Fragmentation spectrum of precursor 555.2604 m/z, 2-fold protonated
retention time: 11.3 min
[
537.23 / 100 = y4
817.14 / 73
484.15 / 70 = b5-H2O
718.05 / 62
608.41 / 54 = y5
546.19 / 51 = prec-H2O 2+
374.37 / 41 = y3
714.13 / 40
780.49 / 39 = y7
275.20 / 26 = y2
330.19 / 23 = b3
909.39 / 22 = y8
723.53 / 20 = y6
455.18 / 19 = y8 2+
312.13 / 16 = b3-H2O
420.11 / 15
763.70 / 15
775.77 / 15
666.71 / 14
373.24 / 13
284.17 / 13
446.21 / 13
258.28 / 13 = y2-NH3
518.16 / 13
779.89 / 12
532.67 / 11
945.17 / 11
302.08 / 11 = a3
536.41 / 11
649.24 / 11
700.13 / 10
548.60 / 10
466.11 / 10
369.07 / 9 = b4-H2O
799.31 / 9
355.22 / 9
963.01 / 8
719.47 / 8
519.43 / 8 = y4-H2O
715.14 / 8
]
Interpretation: EAEGDAYVQK
Reliability: secure, 99%
Mods: none; Chemical formula: C47H72N12O19; Theoretical neutral mass: 1108.5037 Da; Precursor error: +2.3 ppm; Share of listed intensity explained: 56%; Backbone bonds with an ion: 7 of 9; Taxon: Acetobacterium wieringae; Observed mass: 1108.506 Da; Order taken from the database: E1-A2, Q9-K10

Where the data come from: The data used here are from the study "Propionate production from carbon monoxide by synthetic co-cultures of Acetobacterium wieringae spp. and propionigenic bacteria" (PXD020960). Organisms in this study: Acetobacterium wieringae and Anaerotignum neopropionicum DSM 3847. Experimental condition: strain: Acetobacterium wieringae strain JM + Anaerotignum neopropionicum DSM 3847; material: cell pellet; treatment: carbon monoxide with 20 mM acetate; medium: basal medium with 1 mM formate, 0.1 g/L yeast extract, 20 mM acetate, CO/N2/CO2 (50:30:20) headspace; time: day 4; extract: SDS lysate, in-gel trypsin digest; fraction: gel slice 1. The peptides come from proteins digested with trypsin. Instrument used: LTQ Orbitrap. Fragmentation used: CID. Low-resolution MS/MS; allow 0.5 m/z on fragment masses.